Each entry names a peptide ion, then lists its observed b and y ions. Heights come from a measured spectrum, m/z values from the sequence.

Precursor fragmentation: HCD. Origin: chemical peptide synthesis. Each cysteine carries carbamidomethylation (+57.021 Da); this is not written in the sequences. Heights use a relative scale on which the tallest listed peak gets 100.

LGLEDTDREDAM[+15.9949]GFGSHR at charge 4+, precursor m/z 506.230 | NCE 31
[156.593,3%] <y2++>
[171.113,54%] <b2>
[175.119,19%] <y1>
[200.109,3%] <y3++>
[228.619,9%] <y4++>
[284.197,4%] <b3>
[302.154,11%] <y5++>
[312.178,6%] <y2>
[330.664,11%] <y6++>
[399.210,11%] <y3>
[404.182,11%] <y7++>
[413.239,2%] <b4>
[439.701,8%] <y8++>
[456.231,100%] <y4>
[498.885,4%] <y13+++>
[537.227,7%] <y14+++>
[572.759,13%] <b10++>
[580.241,13%] <y15+++>
[603.300,20%] <y5>
[608.278,10%] <b11++>
[617.936,9%] <y16+++>
[636.943,11%] <y17+++>
[639.786,11%] <y11++>
[660.321,68%] <y6>
[681.796,4%] <b12++>
[697.299,11%] <y12++>
[744.341,2%] <b7>
[747.823,34%] <y13++>
[805.337,72%] <y14++>
[807.357,5%] <y7>
[869.858,88%] <y15++>
[878.394,5%] <y8>

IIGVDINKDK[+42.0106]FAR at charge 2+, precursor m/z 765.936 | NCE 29
[175.119,10%] <y1>
[227.175,19%] <b2>
[246.156,2%] <y2>
[284.197,23%] <b3>
[383.265,3%] <b4>
[393.224,2%] <y3>
[460.751,2%] <y7++>
[498.292,9%] <b5>
[517.293,5%] <y8++>
[563.330,12%] <y4>
[574.807,15%] <y9++>
[611.376,2%] <b6>
[624.341,11%] <y10++>
[652.852,100%] <y11++>
[678.357,12%] <y5>
[709.394,50%] <y12++>
[806.452,10%] <y6>
[920.495,35%] <y7>
[968.541,5%] <b9>
[1033.579,19%] <y8>
[1148.606,44%] <y9>
[1247.674,4%] <y10>
[1304.696,48%] <y11>
[1417.780,1%] <y12>

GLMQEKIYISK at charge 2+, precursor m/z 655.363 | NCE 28
[147.113,29%] <y1>
[171.113,16%] <b2>
[234.145,72%] <y2>
[302.153,9%] <b3>
[347.229,26%] <y3>
[430.212,4%] <b4>
[504.790,15%] <y8++>
[510.292,25%] <y4>
[559.254,15%] <b5>
[570.310,100%] <y9++>
[623.376,22%] <y5>
[626.852,12%] <y10++>
[687.349,6%] <b6>
[751.471,25%] <y6>
[800.433,28%] <b7>
[880.514,47%] <y7>
[963.497,35%] <b8>
[1008.572,40%] <y8>
[1076.581,34%] <b9>
[1139.613,31%] <y9>
[1163.613,10%] <b10>

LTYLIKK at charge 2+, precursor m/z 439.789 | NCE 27
[147.113,15%] <y1>
[215.139,64%] <b2>
[275.208,24%] <y2>
[332.723,20%] <y5++>
[378.202,15%] <b3>
[383.247,23%] <y6++>
[388.292,20%] <y3>
[491.286,11%] <b4>
[501.376,26%] <y4>
[604.370,2%] <b5>
[664.439,100%] <y5>
[765.487,54%] <y6>

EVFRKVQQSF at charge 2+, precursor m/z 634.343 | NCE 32
[166.086,59%] <y1>
[229.118,37%] <b2>
[253.118,63%] <y2>
[381.177,15%] <y3>
[444.259,14%] <b7++>
[508.288,28%] <b8++>
[509.235,10%] <y4>
[520.288,32%] <y8++>
[532.288,23%] <b4>
[551.804,36%] <b9++>
[569.822,19%] <y9++>
[608.304,8%] <y5>
[660.383,44%] <b5>
[736.399,11%] <y6>
[759.451,83%] <b6>
[887.510,100%] <b7>
[892.500,12%] <y7>
[1015.568,24%] <b8>
[1039.568,50%] <y8>
[1102.600,6%] <b9>

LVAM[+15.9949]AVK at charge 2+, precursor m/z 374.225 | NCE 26
[147.113,4%] <y1>
[213.160,17%] <b2>
[246.181,4%] <y2>
[317.218,7%] <y3>
[317.683,2%] <y6++>
[464.254,5%] <y4>
[535.291,100%] <y5>
[634.359,29%] <y6>

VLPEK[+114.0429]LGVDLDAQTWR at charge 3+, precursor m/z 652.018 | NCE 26
[175.119,1%] <y1>
[213.160,18%] <b2>
[331.174,1%] <y5++>
[361.198,3%] <y2>
[445.230,2%] <y7++>
[462.246,8%] <y3>
[502.743,1%] <y8++>
[590.305,9%] <y4>
[661.342,12%] <y5>
[758.399,3%] <y12++>
[776.369,19%] <y6>
[822.921,2%] <y13++>
[871.447,100%] <y14++>
[889.453,5%] <y7>
[890.467,2%] <b15++>
[927.989,1%] <y15++>
[1004.480,7%] <y8>
[1160.569,4%] <y10>
[1273.654,2%] <y11>

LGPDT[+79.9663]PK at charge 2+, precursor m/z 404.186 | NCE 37
[147.113,16%] <y1>
[171.113,21%] <b2>
[244.166,100%] <y2>
[319.133,27%] <y5++>
[540.207,18%] <y4>
[637.259,16%] <y5>
[694.281,31%] <y6>